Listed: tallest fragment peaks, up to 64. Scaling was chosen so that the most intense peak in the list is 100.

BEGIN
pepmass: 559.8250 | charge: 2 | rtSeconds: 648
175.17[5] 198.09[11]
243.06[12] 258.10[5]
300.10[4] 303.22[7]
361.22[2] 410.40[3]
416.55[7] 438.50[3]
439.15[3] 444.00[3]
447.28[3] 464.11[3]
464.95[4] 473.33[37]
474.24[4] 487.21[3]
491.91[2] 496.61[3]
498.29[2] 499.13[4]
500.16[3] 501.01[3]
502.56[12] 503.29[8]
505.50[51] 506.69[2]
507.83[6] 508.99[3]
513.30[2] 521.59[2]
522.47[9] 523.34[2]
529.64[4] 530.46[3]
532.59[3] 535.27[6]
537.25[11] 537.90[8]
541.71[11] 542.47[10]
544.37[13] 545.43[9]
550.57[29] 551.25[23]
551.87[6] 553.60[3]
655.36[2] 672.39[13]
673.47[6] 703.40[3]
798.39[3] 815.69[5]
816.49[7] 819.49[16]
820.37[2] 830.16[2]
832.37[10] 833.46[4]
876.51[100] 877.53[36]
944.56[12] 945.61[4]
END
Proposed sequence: (+57.02)-GKGFQGAIKR
Posterior probability: 80%
Could also be: GK(+57.02)GFQGAIKR, 5%; something unlisted, 15%
The peaks do not settle the modification site.
Source protein: Large ribosomal subunit protein uL3 (rplC, A6QJ92); Organism: Staphylococcus aureus; Observed mass: 1117.635 Da
Peak labels under the best match:
  175.17 y1
  303.22 y2
  544.37 y5
  672.39 y6
  819.49 y7
  876.51 y8
  503.29 y9 2+
  243.06 b2
  300.10 b3
  447.28 b4
  703.40 b7
  816.49 b8
  944.56 b9
  655.36 y6-NH3
  798.39 b8-H2O
  673.47 y6 M+1
  820.37 y7 M+1
  877.53 y8 M+1
  945.61 b9 M+1

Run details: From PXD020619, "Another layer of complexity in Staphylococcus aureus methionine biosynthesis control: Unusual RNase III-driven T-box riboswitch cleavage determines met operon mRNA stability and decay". The sample was obtained from Staphylococcus aureus subsp. aureus str. Newman. Sample details: strain: Newman; material: cells; medium: chemically defined medium without methionine; treatment: methionine addition after methionine deprivation; dose: 10 mM methionine; time: 60 min after methionine addition; method: Orbitrap Elite, label-free. The protease used was trypsin. Spectra were acquired by CID fragmentation. Fragment masses are of low resolution, good to about 0.5 m/z.